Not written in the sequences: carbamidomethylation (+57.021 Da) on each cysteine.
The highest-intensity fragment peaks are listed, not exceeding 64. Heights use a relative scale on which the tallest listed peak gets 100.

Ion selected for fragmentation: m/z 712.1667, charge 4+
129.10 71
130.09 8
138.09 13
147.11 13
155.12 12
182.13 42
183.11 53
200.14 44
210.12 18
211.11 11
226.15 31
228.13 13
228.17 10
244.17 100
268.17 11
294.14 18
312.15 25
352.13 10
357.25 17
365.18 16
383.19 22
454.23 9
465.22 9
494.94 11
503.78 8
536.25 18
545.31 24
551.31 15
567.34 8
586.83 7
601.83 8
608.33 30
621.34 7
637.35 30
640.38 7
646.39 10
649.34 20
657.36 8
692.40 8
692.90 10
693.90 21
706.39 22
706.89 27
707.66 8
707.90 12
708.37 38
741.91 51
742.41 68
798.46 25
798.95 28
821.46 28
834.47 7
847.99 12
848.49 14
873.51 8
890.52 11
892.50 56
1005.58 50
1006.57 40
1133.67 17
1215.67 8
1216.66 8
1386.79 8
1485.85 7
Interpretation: QVTAAQLHLRDPVAIVKLAIYGMLPK - good, 90%
Modifications: none
Molecular formula: C131H221N35O33S
Theoretical neutral mass: 2844.6412 Da
Precursor mass error: -1.2 ppm
Explained intensity: 69%
Protein: Large ribosomal subunit protein uL13m (MRPL13, Q9BYD1)
Location: 89-114
Species: Homo sapiens
Labelled peaks: 147.11 [y(1)], 244.17 [y(2)], 357.25 [y(3)], 545.31 [y(5)], 708.37 [y(6)], 821.46 [y(7)], 892.50 [y(8)], 1005.58 [y(9)], 1133.67 [y(10)], 567.34 [y(10)^2+], 873.51 [y(24)^3+], 228.13 [b(2)], 129.10 [y(1)-18], 130.09 [y(1)-17], 226.15 [y(2)-18], 210.12 [b(2)-18], 211.11 [b(2)-17], 312.15 [b(3)-17], 383.19 [b(4)-17], 454.23 [b(5)-17], 551.31 [b(10)-17^2+], 608.33 [b(11)-18^2+], 706.39 [b(13)-18^2+], 706.89 [b(13)-17^2+], 741.91 [b(14)-18^2+], 742.41 [b(14)-17^2+], 798.46 [b(15)-18^2+], 798.95 [b(15)-17^2+], 847.99 [b(16)-18^2+], 848.49 [b(16)-17^2+], 200.14 [a(2)], 707.66 [p-18^4+], 228.17 [int VK], 268.17 [int PVA], 352.13 [int YGM], 465.22 [int IYGM]

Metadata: Biological source: Homo sapiens. The sample was digested using trypsin. Fragmentation was done with HCD.